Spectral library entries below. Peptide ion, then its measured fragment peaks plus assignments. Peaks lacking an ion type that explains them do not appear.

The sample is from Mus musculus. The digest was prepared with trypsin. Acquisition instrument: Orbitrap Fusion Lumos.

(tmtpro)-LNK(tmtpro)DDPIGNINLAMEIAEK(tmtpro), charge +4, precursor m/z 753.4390
102.055 8 imm. E
104.053 12 imm. M
172.073 4 internal-GN
200.141 9 internal-NI-CO
203.086 6 internal-AM
228.135 13 internal-NI
261.092 9 internal-ME
281.681 4 y2-H2O(2+)
285.156 5 internal-IGN
305.216 14 whole tag
418.299 12 b1
451.322 63 y1
482.830 6 b3(2+)
540.346 12 b4(2+)
548.340 5 internal-K(tmtpro)D
562.356 7 y2-H2O
580.364 50 y2
588.845 5 b5-H2O(2+)
597.854 100 b5(2+)
646.384 13 b6(2+)
651.402 62 y3
702.922 45 b7(2+)
731.437 20 b8(2+)
764.486 15 y4
779.941 6 b9-NH3(2+)
788.455 82 b9(2+)
844.995 18 b10(2+)
893.526 10 y5
902.022 45 b11(2+)
958.564 6 b12(2+)
985.573 6 b13-NH3(2+)
994.081 7 b13(2+)
1024.574 5 y6
1194.707 7 b5
Conf.: high

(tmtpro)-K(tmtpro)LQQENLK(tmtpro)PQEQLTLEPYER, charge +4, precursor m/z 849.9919
175.120 40 y1
226.120 13 internal-PQ
305.216 36 whole tag
355.166 8 internal-PQE
369.263 14 b1(2+)
425.807 8 b2(2+)
483.220 11 internal-PQEQ
489.834 16 b3(2+)
547.253 19 y4-NH3
553.866 9 b4(2+)
564.280 100 y4
632.404 38 b8(3+)
675.414 30 b6(2+)
693.321 20 y5
731.954 15 b7(2+)
750.446 6 b11(3+)
793.144 9 b12(3+)
806.407 19 y6
907.454 36 y7
948.105 14 b8(2+)
968.035 10 y13(2+)
1020.540 22 y8
1081.606 53 y15(2+)
1131.576 8 y9-NH3
1148.596 20 y9
1277.644 15 y10
1349.811 8 b6
1405.690 6 y11
1485.721 8 y12-NH3
1502.756 92 y12
Conf.: high

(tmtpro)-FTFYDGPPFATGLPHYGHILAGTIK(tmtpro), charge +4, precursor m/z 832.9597
110.072 51 imm. H
120.081 44 imm. F
136.076 83 imm. Y
212.104 11 internal-ATG-H2O
217.135 13 internal-PF-CO
230.115 12 internal-ATG
235.120 22 internal-PH
245.130 7 internal-PF
279.099 14 internal-YD
305.216 26 whole tag
358.151 7 internal-HYG
451.322 69 y1
452.284 22 b1
535.324 12 b2-H2O
553.334 43 b2
564.407 20 y2
592.267 18 internal-PHYGH
665.453 9 y3
672.405 15 a3
682.393 18 b3-H2O
700.402 100 b3
705.350 12 internal-PHYGHI
722.479 37 y4
793.525 33 y5
805.976 16 y12(2+)
806.477 19 y12(2+) isotope
863.458 22 b4
906.611 28 y6
978.490 34 b5
1035.517 98 b6
1213.769 10 y9
Conf.: high